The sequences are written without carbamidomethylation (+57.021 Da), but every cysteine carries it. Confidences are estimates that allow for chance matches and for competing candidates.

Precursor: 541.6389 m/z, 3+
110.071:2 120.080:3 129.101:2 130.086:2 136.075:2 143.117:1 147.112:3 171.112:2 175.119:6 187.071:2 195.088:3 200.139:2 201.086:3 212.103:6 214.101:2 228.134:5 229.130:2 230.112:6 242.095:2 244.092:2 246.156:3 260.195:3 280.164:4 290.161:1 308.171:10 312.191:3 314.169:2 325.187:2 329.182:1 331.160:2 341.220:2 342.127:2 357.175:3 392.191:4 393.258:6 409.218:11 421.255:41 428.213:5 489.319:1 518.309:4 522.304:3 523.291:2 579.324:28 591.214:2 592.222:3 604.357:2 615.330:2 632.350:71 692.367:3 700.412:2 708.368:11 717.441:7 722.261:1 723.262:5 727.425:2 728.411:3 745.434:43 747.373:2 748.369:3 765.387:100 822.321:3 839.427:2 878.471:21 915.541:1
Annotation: 175.119 [y1+ +R], 246.156 [y2+ +A], 409.218 [y3+ +Y], 522.304 [y4+ +I], 579.324 [y5+ +G], 708.368 [y6+ +E], 765.387 [y7+ +G], 878.471 [y8+ +L], 195.088 [b2+ +HG], 308.171 [b3+ +L], 421.255 [b4+ +I], 518.309 [b5+ +P], 632.350 [b6+ +N], 745.434 [b7+ +L], 915.541 [b9+ +LG], 229.130 [y2-NH3+], 392.191 [y3-NH3+], 747.373 [y7-H2O+], 748.369 [y7-NH3+], 615.330 [b6-NH3+], 727.425 [b7-H2O+], 728.411 [b7-NH3+], 393.258 [a4+], 604.357 [a6+], 717.441 [a7+], 143.117 [internal GL-CO], 171.112 [internal GL], 187.071 [internal GE], 200.139 [internal NL-CO], 212.103 [internal PN], 228.134 [internal NL], 244.092 [internal GEG], 325.187 [internal IPN], 341.220 [internal NLL], 357.175 [internal LGEG], 110.071 [Imm-H], 136.075 [Imm-Y]
Rank 1: HGLIPNLLGEGIYAR (99%)
Mods: none
Chemical formula: C74H119N21O20
Monoisotopic mass: 1621.8940 Da
Mass error: +0.5 ppm
Share of listed intensity explained: 86%
Neutral mass: 1621.895 Da
Order not shown by the fragments: H1-G2

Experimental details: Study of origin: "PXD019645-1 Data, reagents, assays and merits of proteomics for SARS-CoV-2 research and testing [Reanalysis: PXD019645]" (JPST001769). The data also served to build spectral libraries for DIA and PRM assays of SARS-CoV-2 proteins. Proteins were proteolysed with trypsin. Spectra were acquired on Orbitrap Fusion Lumos.